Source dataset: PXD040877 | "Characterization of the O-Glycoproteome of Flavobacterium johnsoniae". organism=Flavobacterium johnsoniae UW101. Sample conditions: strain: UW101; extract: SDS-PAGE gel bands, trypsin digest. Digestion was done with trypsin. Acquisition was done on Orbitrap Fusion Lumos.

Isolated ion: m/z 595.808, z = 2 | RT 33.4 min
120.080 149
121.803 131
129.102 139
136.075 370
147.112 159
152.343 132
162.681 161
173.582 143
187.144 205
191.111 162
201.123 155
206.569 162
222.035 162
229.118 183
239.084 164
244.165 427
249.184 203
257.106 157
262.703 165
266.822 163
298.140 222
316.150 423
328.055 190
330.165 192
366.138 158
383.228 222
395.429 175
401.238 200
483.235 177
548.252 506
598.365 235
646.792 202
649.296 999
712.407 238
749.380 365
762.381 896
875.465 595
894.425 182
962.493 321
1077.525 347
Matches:
  LN[Deamidated]SILTGSC[Carbamidomethyl]PK | very strong
Mods: deamidation on N2 and carbamidomethylation on C9
Molecular formula: C50H87N13O18S
Intensity explained: 51%
Cleavages seen: 8 of 10
From protein: DUF983 domain-containing protein (Fjoh_1859, A5FIT4)
Residues: 8-18
Taxon: Flavobacterium johnsoniae
What each peak is:
120.080 149 unassigned
121.803 131 unassigned
129.102 139 y1-H2O
136.075 370 unassigned
147.112 159 y1
152.343 132 unassigned
162.681 161 unassigned
173.582 143 unassigned
187.144 205 unassigned
191.111 162 unassigned
201.123 155 a2
206.569 162 unassigned
222.035 162 unassigned
229.118 183 b2
239.084 164 unassigned
244.165 427 y2
249.184 203 unassigned
257.106 157 unassigned
262.703 165 unassigned
266.822 163 unassigned
298.140 222 b3-H2O
316.150 423 b3
328.055 190 unassigned
330.165 192 unassigned
366.138 158 unassigned
383.228 222 unassigned
395.429 175 unassigned
401.238 200 unassigned
483.235 177 unassigned
548.252 506 y5
598.365 235 unassigned
646.792 202 unassigned
649.296 999 y6
712.407 238 unassigned
749.380 365 unassigned
762.381 896 y7
875.465 595 y8
894.425 182 unassigned
962.493 321 y9
1077.525 347 y10